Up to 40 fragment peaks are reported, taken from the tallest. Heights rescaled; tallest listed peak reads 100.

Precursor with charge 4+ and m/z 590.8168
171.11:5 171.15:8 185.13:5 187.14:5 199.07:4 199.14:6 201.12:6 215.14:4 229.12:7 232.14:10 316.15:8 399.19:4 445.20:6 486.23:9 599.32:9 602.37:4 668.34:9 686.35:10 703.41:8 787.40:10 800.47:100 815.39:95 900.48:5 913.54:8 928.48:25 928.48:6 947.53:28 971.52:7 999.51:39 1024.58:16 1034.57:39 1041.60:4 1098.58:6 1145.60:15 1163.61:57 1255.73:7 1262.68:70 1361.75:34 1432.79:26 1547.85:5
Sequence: VRDDLSELAVVESFPTKIEGR
Certainty: 0.99
Alternatives: none close
Modifications: none; Calculated monoisotopic mass: 2359.2383 Da; Precursor error: -0.1 ppm; Bonds covered: 14 of 20; Taxon: Enterobacter cloacae; Order not shown by the fragments: V1-D4, K17-E19, G20-R21
Assignments:
AV internal	171.11
VV-CO internal	171.15
LA internal	185.13
VV internal	199.14
LS internal	201.12
DL internal	229.12
y2	232.14
DLS internal	316.15
b7-H2O++	399.19
DLSE internal	445.20
b4	486.23
b5	599.32
y5	602.37
b6-H2O	668.34
b6	686.35
y6	703.41
a7	787.40
y7	800.47
b7	815.39
a8	900.48
b8	928.48
y8	947.53
a9	971.52
b9	999.51
y9	1034.57
b10	1098.58
y10-H2O	1145.60
y10	1163.61
y11	1262.68
y12	1361.75
y13	1432.79

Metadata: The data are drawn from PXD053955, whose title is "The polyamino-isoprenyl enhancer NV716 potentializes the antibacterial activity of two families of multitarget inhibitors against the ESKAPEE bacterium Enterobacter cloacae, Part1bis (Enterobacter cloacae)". The analysed material came from Enterobacter cloacae. Conditions of this sample: strain: ATCC 23355; material: cell lysate; extract: streptavidin enrichment of click-labelled proteins. Protease used: trypsin. Data acquired on Q Exactive Plus. Peaks come from MaxQuant's processed lists, in which most multiply charged fragments are given as 1+.